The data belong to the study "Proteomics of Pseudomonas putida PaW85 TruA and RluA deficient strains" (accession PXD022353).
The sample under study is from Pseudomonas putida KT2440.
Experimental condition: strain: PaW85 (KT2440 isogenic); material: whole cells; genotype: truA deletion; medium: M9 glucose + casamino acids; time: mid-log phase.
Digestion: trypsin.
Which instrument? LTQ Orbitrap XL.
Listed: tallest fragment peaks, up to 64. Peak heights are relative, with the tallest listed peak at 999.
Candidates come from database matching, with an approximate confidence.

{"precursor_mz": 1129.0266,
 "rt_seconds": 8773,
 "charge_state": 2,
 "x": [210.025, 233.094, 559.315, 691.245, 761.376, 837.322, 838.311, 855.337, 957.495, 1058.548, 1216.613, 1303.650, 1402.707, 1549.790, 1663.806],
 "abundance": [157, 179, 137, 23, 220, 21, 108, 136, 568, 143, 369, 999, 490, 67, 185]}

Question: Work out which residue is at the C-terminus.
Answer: Residue: lysine (K).

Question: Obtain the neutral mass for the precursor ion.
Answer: 2256.039 Da, where the mass equals 2 times (m/z − 1.00728).

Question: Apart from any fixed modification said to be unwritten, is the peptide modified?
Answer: No, none.

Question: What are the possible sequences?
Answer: TMMTENFVSGTTPVSDNANLK 99%

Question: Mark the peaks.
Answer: [(233.09, "b2"), (559.32, "y5"), (691.25, "b6-17"), (761.38, "y7"), (837.32, "b7-18"), (838.31, "b7-17"), (855.34, "b7"), (957.50, "y9"), (1058.55, "y10"), (1216.61, "y12"), (1303.65, "y13"), (1402.71, "y14"), (1549.79, "y15"), (1663.81, "y16")]

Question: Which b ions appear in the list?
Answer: b2 and b7.

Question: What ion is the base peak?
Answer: m/z 1303.650 is assigned as y13, that is, the last 13 residues (SGTTPVSDNANLK), charge 1+.

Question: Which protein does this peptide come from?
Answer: Putative Fis-like DNA-binding protein (PP_4821, Q88DK4), residues 2 to 22.

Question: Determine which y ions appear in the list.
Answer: y5, y7, y9, y10, y12, y13, y14, y15 and y16.